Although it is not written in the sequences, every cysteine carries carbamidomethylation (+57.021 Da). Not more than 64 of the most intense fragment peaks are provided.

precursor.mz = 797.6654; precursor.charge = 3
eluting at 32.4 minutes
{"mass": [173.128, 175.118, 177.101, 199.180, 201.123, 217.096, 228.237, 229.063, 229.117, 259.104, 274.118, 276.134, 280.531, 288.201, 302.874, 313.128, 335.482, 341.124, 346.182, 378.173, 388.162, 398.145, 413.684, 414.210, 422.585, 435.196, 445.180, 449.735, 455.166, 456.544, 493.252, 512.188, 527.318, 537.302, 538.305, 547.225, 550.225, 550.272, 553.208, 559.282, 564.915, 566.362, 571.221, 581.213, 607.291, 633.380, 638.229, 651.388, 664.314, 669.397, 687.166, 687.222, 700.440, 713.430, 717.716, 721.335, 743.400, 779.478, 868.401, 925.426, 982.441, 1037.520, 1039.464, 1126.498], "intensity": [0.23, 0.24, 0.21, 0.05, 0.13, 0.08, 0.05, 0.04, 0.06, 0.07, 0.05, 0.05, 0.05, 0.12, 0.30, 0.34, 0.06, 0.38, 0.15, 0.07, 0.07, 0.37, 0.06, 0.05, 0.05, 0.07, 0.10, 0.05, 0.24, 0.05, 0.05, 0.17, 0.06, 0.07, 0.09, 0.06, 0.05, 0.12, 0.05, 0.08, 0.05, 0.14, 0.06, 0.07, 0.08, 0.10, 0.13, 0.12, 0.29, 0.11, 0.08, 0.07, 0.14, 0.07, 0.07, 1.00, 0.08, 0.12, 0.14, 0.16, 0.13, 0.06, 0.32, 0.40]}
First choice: CAFAGGYGGGFGSGYGGGFGGGFGGGR
ID confidence: very likely
Alternative assignments: none in contention
Calculated monoisotopic mass: 2389.9923 Da | Share of listed intensity explained: 16% | Bonds covered: 9 of 26 | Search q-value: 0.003 | Observed mass: 2389.974 Da | Termini: one end was not made by the enzyme
Explained peaks: y8 (664.314), y1 (175.118), y11 (925.426), y4 (346.182), y10 (868.401), y12 (982.441), y6 (550.272), y7 (607.291), y5 (493.252)

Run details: organism=Mus musculus. Conditions of this sample: treatment: anti-DBT antibody pull-down. enzyme=trypsin. Instrument = Q Exactive; fragmentation = HCD.